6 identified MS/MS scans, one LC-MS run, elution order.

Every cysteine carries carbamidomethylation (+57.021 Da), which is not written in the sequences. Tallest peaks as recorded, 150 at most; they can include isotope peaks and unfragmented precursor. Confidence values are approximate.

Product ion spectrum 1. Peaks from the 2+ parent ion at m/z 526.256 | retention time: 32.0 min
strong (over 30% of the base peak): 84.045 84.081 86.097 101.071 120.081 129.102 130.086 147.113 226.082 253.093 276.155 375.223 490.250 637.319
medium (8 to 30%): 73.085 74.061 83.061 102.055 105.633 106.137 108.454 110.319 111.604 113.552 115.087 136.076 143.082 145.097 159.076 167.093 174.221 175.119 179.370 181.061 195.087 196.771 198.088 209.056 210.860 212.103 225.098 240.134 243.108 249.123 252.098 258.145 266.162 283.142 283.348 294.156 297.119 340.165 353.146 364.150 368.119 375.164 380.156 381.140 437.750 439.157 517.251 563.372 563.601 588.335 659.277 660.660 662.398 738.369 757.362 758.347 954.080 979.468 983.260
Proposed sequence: QNATFDVEK
Match confidence: 99%
Modified residues: none | Chemical formula: C45H70N12O17 | Matched intensity: 50% | From protein: Acyl-coenzyme A oxidase (acox1, A0A8C4HZJ5) | Organism: Dicentrarchus labrax
What each peak is: 74.061 (imm(T)), 84.045 (imm(E-H2O)), 84.081 (imm(K-NH3)), 101.071 (a1), 102.055 (imm(E)), 120.081 (imm(F)), 129.102 (y1-H2O), 130.086 (y1-NH3), 147.113 (y1), 225.098 (b2-H2O), 226.082 (b2-NH3), 243.108 (b2), 258.145 (y2-H2O), 276.155 (y2), 297.119 (b3-NH3), 364.150 (internal-TFD), 375.223 (y3), 490.250 (y4), 517.251 (prec-H2O++), 637.319 (y5), 659.277 (b6-H2O), 738.369 (y6), 758.347 (b7-H2O)

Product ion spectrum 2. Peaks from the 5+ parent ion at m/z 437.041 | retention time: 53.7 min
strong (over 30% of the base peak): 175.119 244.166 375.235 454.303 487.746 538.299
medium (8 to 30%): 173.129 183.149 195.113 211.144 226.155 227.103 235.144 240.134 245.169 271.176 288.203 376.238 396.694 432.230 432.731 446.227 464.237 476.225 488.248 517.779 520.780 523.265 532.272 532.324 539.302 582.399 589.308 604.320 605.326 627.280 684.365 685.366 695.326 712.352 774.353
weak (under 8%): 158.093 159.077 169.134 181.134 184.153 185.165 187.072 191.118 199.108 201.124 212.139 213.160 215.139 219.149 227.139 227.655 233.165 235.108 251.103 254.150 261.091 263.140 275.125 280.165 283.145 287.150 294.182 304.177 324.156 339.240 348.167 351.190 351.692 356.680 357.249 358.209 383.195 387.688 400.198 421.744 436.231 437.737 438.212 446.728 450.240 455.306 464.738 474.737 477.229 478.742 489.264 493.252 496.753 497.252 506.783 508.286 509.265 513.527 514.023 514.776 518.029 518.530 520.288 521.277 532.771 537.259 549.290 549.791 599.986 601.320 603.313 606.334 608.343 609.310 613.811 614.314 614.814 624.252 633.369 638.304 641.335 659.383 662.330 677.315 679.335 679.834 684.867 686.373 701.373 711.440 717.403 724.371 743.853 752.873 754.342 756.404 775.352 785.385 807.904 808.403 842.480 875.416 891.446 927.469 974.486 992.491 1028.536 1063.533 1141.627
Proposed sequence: IFRGDKPPELGEMEKPLPK
Match confidence: 99%
Modified residues: none | Chemical formula: C99H161N25O28S | Matched intensity: 18% | From protein: Membrane-associated progesterone receptor component 1 (pgrmc1, A0A8P4KEQ8) | Organism: Dicentrarchus labrax
What each peak is: 226.155 (y2-H2O), 227.139 (y2-NH3), 227.655 (y4++), 233.165 (a2), 244.166 (y2), 245.169 (y2 isotope), 339.240 (y3-H2O), 357.249 (y3), 421.744 (y7++), 454.303 (y4), 455.306 (y4 isotope), 514.776 (y9++), 520.780 (b9++), 521.277 (b9++ isotope), 582.399 (y5), 589.308 (b5), 684.365 (y12++), 684.867 (y12++ isotope), 711.440 (y6), 717.403 (b6), 842.480 (y7), 1028.536 (y9), 1141.627 (y10)

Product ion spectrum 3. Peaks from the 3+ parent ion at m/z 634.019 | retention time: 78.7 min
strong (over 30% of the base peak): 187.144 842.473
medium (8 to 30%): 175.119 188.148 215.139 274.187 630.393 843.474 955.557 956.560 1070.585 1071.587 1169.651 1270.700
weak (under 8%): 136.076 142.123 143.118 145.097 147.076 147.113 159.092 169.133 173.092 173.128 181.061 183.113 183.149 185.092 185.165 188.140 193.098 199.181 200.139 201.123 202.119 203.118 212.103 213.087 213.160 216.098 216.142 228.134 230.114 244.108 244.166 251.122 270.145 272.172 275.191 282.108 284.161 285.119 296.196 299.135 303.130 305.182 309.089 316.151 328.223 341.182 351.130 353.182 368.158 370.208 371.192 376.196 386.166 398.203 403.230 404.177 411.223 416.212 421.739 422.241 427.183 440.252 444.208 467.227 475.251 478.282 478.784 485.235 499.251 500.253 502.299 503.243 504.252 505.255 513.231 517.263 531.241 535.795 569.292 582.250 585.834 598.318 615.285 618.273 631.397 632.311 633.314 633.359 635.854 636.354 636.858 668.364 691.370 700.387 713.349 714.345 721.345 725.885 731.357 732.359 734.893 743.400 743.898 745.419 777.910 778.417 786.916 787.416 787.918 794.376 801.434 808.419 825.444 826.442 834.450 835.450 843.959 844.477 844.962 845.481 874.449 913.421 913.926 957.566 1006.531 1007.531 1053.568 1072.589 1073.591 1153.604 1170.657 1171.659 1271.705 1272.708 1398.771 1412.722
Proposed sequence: TILSSQTVDIPDKVEVR
Match confidence: 99%
Modified residues: none | Chemical formula: C82H142N22O29 | Matched intensity: 75% | From protein: Large ribosomal subunit protein uL6 (rpl9, A0A8C4IW25) | Organism: Dicentrarchus labrax
What each peak is: 173.128 (internal-LS-CO), 175.119 (y1), 183.113 (internal-LS-H2O), 185.092 (internal-PD-CO), 187.144 (a2), 188.148 (a2 isotope), 201.123 (internal-LS), 202.119 (y3++), 212.103 (internal-QT-H2O), 213.087 (internal-PD), 215.139 (b2), 216.098 (internal-SQ), 216.142 (b2 isotope), 230.114 (internal-QT), 274.187 (y2), 275.191 (y2 isotope), 285.119 (internal-SSQ-H2O), 303.130 (internal-SSQ), 316.151 (internal-TVD), 328.223 (b3), 341.182 (internal-PDK), 403.230 (y3), 404.177 (internal-SSQT), 416.212 (internal-LSSQ), 421.739 (y7++), 422.241 (y7++ isotope), 440.252 (internal-PDKV), 444.208 (internal-QTVD), 478.282 (y8++), 478.784 (y8++ isotope), 502.299 (y4), 535.795 (y9++), 569.292 (internal-PDKVE), 630.393 (y5), 631.397 (y5 isotope), 635.854 (y11++), 636.354 (y11++ isotope), 636.858 (y11++ 2nd isotope), 668.364 (internal-PDKVEV), 691.370 (b13-NH3++), 743.400 (y13++), 743.898 (y13++ isotope), 745.419 (y6), 777.910 (y14-H2O++), 786.916 (y14++), 787.416 (y14++ isotope), 787.918 (y14++ 2nd isotope), 825.444 (y7-NH3), 826.442 (y7-NH3 isotope), 834.450 (y15-H2O++), 842.473 (y7), 843.474 (y7 isotope), 844.477 (y7 2nd isotope), 845.481 (y7 3rd isotope), 955.557 (y8), 956.560 (y8 isotope), 957.566 (y8 2nd isotope), 1070.585 (y9), 1071.587 (y9 isotope), 1072.589 (y9 2nd isotope), 1073.591 (y9 3rd isotope), 1169.651 (y10), 1170.657 (y10 isotope), 1171.659 (y10 2nd isotope), 1270.700 (y11), 1271.705 (y11 isotope), 1272.708 (y11 2nd isotope)

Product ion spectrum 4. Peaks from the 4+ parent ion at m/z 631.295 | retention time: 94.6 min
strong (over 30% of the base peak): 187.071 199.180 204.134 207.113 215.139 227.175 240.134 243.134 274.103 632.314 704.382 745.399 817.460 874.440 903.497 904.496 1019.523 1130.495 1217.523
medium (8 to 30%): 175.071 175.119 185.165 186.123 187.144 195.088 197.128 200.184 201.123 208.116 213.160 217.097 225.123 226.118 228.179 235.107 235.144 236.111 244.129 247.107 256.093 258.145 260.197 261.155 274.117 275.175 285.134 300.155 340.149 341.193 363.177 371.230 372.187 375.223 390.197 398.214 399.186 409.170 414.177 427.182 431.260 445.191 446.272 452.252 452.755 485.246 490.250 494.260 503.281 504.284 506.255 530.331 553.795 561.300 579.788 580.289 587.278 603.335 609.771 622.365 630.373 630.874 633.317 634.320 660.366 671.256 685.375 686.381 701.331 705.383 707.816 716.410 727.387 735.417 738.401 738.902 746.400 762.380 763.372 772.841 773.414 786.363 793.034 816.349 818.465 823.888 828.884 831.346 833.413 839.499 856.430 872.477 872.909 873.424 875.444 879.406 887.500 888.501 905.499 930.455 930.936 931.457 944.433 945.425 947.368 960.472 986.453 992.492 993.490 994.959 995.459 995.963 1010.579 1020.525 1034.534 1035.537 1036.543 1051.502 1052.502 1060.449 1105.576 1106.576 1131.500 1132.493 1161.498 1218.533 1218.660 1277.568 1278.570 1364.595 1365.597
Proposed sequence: FSGELEDVSREDFHELFSGHGK
Match confidence: 99%
Modified residues: none | Chemical formula: C111H160N30O38 | Matched intensity: 25% | From protein: Small RNA binding exonuclease protection factor La (ssb, A0A8C4IQ95) | Organism: Dicentrarchus labrax
What each peak is: 186.123 (y2-H2O), 204.134 (y2), 207.113 (a2), 208.116 (a2 isotope), 217.097 (b2-H2O), 235.107 (b2), 236.111 (b2 isotope), 256.093 (internal-SGE-H2O), 274.103 (internal-SGE), 274.117 (b3-H2O), 300.155 (internal-GEL), 341.193 (y3), 398.214 (y4), 414.177 (internal-FHE), 485.246 (y5), 506.255 (y9++), 579.788 (y10++), 580.289 (y10++ isotope), 701.331 (y18+++), 727.387 (y7-H2O), 745.399 (y7), 746.400 (y7 isotope), 816.349 (b14-NH3++), 856.430 (y8-H2O), 874.440 (y8), 875.444 (y8 isotope), 986.453 (y17-NH3++), 993.490 (y9-H2O), 994.959 (y17++), 995.459 (y17++ isotope), 995.963 (y17++ 2nd isotope), 1051.502 (y18++), 1364.595 (b12), 1365.597 (b12 isotope)
Another precursor seems to contribute: GTVIIIANHGDRIDIPAGAMLENK/4 at m/z 630.34, with 258.145 (b3), 261.155 (y2), 371.230 (b4), 390.197 (y3), 503.281 (y4), 634.320 (y5), 762.380 (y7), 833.413 (y8)

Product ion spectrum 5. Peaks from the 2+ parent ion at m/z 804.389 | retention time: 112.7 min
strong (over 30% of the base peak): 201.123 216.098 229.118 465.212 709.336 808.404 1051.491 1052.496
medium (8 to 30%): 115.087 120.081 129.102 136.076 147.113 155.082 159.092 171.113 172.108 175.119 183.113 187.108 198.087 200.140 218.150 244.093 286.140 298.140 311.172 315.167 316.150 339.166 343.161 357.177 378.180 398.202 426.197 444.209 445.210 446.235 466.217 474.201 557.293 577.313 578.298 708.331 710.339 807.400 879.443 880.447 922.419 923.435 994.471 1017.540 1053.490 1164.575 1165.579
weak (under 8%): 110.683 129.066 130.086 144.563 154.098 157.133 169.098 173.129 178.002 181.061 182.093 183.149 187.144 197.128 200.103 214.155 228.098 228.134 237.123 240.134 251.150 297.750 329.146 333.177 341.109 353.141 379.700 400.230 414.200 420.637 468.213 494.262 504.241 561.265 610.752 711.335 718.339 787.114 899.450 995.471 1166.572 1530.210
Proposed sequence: DLSQIGDAVMISCAK
Match confidence: 99%
Modified residues: only the fixed ones | Chemical formula: C66H114N18O24S2 | Matched intensity: 66% | From protein: DNA sliding clamp PCNA (PCNA, M4ISJ5) | Organism: Dicentrarchus labrax
What each peak is: 129.102 (y1-H2O), 130.086 (y1-NH3), 147.113 (y1), 171.113 (internal-IG), 198.087 (internal-SQ-H2O), 200.140 (y2-H2O), 201.123 (a2), 216.098 (internal-SQ), 218.150 (y2), 229.118 (b2), 244.093 (internal-GDA), 286.140 (internal-IGD), 298.140 (b3-H2O), 316.150 (b3), 343.161 (internal-GDAV), 357.177 (internal-IGDA), 378.180 (y3), 414.200 (internal-QIGD), 426.197 (b4-H2O), 444.209 (b4), 445.210 (b4 isotope), 465.212 (y4), 466.217 (y4 isotope), 557.293 (b5), 561.265 (y5-NH3), 578.298 (y5), 709.336 (y6), 710.339 (y6 isotope), 808.404 (y7), 879.443 (y8), 880.447 (y8 isotope), 899.450 (b9), 994.471 (y9), 995.471 (y9 isotope), 1051.491 (y10), 1052.496 (y10 isotope), 1053.490 (y10 2nd isotope), 1164.575 (y11), 1165.579 (y11 isotope)

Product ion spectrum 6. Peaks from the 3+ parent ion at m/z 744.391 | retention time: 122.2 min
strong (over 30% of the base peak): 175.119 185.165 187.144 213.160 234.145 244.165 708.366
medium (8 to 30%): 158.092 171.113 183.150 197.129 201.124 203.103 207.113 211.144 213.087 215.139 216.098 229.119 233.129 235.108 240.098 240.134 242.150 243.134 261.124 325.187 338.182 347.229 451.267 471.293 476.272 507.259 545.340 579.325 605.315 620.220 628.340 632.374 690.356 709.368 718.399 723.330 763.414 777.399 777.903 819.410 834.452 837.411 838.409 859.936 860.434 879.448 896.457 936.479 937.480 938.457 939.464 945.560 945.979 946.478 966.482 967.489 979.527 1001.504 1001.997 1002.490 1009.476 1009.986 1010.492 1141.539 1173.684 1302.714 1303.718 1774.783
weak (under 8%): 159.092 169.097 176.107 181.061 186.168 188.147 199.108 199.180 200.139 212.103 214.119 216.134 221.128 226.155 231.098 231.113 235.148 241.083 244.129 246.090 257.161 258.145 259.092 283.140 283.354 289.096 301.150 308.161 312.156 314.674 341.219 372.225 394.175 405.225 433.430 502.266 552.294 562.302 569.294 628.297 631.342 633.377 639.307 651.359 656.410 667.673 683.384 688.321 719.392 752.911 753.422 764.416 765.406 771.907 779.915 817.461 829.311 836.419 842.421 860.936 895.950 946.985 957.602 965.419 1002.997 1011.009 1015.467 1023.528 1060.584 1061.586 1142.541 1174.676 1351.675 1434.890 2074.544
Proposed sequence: VLQTACQQELDKVLEEISK
Match confidence: 99%
Modified residues: only the fixed ones | Chemical formula: C95H163N25O34S | Matched intensity: 23%
What each peak is: 185.165 (a2), 186.168 (a2 isotope), 213.160 (b2), 216.134 (y2-H2O), 234.145 (y2), 235.148 (y2 isotope), 283.140 (internal-QTA-H2O), 301.150 (internal-QTA), 341.219 (b3), 347.229 (y3), 476.272 (y4), 605.315 (y5), 718.399 (y6), 779.915 (y13++), 817.461 (y7), 859.936 (y14++), 860.434 (y14++ isotope), 860.936 (y14++ 2nd isotope), 945.560 (y8), 945.979 (y16++), 946.478 (y16++ isotope), 946.985 (y16++ 2nd isotope), 1060.584 (y9), 1061.586 (y9 isotope), 1302.714 (y11), 1303.718 (y11 isotope)

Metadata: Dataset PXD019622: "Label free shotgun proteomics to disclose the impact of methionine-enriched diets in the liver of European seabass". In terms of species, the sample is from Dicentrarchus labrax. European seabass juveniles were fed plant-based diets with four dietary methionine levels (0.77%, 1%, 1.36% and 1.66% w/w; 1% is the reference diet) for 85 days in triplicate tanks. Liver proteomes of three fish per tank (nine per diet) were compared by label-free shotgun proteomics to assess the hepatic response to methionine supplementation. Digestion was done with trypsin. Instrument of acquisition: Q Exactive.